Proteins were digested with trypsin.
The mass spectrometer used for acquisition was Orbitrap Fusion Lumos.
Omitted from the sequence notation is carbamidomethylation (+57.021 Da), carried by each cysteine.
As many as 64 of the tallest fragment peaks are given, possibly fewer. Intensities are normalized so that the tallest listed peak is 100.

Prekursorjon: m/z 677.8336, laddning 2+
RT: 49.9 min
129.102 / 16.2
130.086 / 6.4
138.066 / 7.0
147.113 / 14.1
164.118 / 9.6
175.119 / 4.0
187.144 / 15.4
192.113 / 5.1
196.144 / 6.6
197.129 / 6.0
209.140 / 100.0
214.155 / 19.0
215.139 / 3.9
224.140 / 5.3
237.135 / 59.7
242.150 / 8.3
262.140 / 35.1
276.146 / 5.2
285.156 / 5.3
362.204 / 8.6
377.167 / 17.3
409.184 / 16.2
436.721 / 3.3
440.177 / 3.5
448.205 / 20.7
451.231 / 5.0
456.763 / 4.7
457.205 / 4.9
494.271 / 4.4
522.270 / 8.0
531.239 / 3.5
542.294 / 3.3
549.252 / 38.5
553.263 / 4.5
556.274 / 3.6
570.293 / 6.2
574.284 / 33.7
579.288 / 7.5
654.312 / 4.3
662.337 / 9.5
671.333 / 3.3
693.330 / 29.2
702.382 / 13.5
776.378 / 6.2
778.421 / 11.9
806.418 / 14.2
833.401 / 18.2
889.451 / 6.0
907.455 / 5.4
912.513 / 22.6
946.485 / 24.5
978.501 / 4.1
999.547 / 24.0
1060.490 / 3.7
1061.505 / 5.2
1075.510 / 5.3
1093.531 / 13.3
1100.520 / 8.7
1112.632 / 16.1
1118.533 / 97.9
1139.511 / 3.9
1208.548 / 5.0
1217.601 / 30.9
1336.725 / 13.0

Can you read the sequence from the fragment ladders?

The precursor appears at m/z 677.8336 with charge 2+; its neutral mass is 1353.653 Da.

Reading the y ions from the C-terminus, with water plus a proton (19.018) as the start:
y1 147.113: +128.095 = K
y2 262.140: +115.027 = D
y3 377.167: +115.027 = D
y4 448.205: +71.038 = A
y5 549.252: +101.047 = T
y6 662.337: +113.085 = L/I
y7 776.378: +114.041 = N
y8 833.401: +57.023 = G
y9 946.485: +113.084 = L/I
y10 1061.505: +115.020 = D
y11 1118.533: +57.028 = G
y12 1217.601: +99.068 = V
What is left from the last y ion to MH+: 137.06 = H

b ions, from the N-terminus, starting at a proton (1.007):
b2 237.135: +236.128 = possibly H + V
b4 409.184: +172.049 = possibly D + G
b5 522.270: +113.086 = L/I
b6 579.288: +57.018 = G
b7 693.330: +114.042 = N
b8 806.418: +113.088 = L/I
b9 907.455: +101.037 = T
b10 978.501: +71.046 = A
b11 1093.531: +115.030 = D
b12 1208.548: +115.017 = D
The last b ion falls 128.10 short of MH+ minus water, which corresponds to K

Matched to HVGDLGNITADDK, 1353.652 Da calc. These steps cannot tell L from I.

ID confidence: 0.99
Annotation: 147.113 y1, 262.140 y2, 377.167 y3, 448.205 y4, 549.252 y5, 662.337 y6, 776.378 y7, 833.401 y8, 946.485 y9, 1061.505 y10, 1118.533 y11, 1217.601 y12, 237.135 b2, 409.184 b4, 522.270 b5, 579.288 b6, 693.330 b7, 806.418 b8, 907.455 b9, 978.501 b10, 1093.531 b11, 1208.548 b12, 129.102 y1-H2O, 130.086 y1-NH3, 531.239 y5-H2O, 1100.520 y11-H2O, 276.146 b3-H2O, 889.451 b9-H2O, 1075.510 b11-H2O, 209.140 a2, 494.271 a5, 778.421 a8, 187.144 internal IT-CO, 197.129 internal IT-H2O, 215.139 internal IT, 285.156 internal LGN
Probable co-eluting peptide: QIISPIKPDTGGK (2+, m/z 677.39): 242.150 b2, 362.204 y4, 574.284 y6, 702.382 y7, 912.513 y9, 999.547 y10, 1112.632 y11